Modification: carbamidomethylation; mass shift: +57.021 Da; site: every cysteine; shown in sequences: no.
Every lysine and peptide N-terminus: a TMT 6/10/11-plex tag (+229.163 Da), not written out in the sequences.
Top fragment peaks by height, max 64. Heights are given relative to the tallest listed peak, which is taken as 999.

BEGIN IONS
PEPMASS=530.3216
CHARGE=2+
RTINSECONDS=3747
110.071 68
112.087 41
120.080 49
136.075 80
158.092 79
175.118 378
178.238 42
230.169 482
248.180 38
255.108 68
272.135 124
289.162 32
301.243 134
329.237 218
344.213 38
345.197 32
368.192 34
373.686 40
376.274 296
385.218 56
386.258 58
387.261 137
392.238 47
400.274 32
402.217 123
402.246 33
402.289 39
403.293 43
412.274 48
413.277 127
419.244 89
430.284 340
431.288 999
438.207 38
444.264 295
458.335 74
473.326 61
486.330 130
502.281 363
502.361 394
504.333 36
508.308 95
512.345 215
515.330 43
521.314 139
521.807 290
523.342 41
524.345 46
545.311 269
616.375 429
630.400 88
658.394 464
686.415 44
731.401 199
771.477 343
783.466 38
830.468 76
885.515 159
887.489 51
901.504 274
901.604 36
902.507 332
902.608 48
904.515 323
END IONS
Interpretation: VDTILNR
ID confidence: firm
Runners-up: none
Modified residues: only the fixed ones; Chemical formula: C43[13C]4H83N12[15N]O14; Calculated mass: 1058.6287 Da; Cleavages seen: 6 of 6; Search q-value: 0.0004; Protein match: Collagen type VI alpha 3 chain (COL6A3, A0ABI7X184); Organism: Felis catus; Measured neutral mass: 1058.629 Da; Order not shown by the fragments: none
Assignments:
- 175.118: y(1) +R
- 289.162: y(2) +N
- 402.246: y(3) +L
- 515.330: y(4) +I
- 616.375: y(5) +T
- 731.401: y(6) +D
- 329.237: b(1) +V
- 444.264: b(2) +D
- 545.311: b(3) +T
- 658.394: b(4) +I
- 771.477: b(5) +L
- 885.515: b(6) +N
- 158.092: y(1)-NH3
- 272.135: y(2)-NH3
- 385.218: y(3)-NH3
- 301.243: a(1)
- 630.400: a(4)
- 521.314: precursor-H2O(2+)
- 521.807: precursor-NH3(2+)
- 112.087: Imm-R-NH3
- 230.169: cleaved tag

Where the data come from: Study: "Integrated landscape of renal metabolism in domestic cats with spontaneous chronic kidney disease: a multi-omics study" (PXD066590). The sample analysed here came from Felis catus. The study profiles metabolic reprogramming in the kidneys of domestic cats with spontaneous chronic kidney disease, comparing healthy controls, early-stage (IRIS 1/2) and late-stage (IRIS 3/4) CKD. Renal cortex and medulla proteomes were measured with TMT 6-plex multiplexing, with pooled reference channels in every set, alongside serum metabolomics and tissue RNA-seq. Sample details: material: kidney cortex. Cleavage enzyme: trypsin. Which instrument? Orbitrap Fusion Lumos.